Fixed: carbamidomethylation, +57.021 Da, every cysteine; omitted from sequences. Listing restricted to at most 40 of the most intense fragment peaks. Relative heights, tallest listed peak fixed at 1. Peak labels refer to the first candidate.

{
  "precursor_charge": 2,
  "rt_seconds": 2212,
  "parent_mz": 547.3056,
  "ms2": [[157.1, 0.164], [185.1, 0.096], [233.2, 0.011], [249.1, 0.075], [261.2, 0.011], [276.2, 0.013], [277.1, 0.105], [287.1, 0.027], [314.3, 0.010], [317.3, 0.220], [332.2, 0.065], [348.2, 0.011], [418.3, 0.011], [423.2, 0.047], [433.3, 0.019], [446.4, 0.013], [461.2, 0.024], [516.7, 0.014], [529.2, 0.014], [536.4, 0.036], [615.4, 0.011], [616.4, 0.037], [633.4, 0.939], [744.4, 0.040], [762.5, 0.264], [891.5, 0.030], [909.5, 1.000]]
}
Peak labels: 157.1 a2 or y1-H2O | 185.1 b2 | 276.2 y2 | 317.3 y5^2+ | 332.2 b3 | 423.2 y3 | 461.2 b4 | 536.4 y4 | 615.4 y5-H2O | 616.4 y5-NH3 | 633.4 y5 | 744.4 y6-H2O | 762.5 y6 | 909.5 y7
Peptide matches:
1) AIFEPLFTR (0.99)
Modifications: none
Mass error: -0.1 ppm
Explained intensity: 89%
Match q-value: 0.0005
Observed mass: 1092.597 Da
Stretches of unproven order: A1-I2, T8-R9

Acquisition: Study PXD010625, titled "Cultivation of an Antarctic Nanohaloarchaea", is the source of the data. Experimental condition: run type: fraction series; organism: Candidatus Nanohaloarchaeum antarcticus with Halorubrum lacusprofundi (enrichment co-culture); material: cells (whole cell protein extract); extract: SDS-PAGE gel slice, in-gel trypsin digest; fraction: gel slice 175-315 kDa. The proteins had been digested by trypsin. Instrument used: Orbitrap Fusion Lumos. Fragment m/z values are accurate only to about 0.5.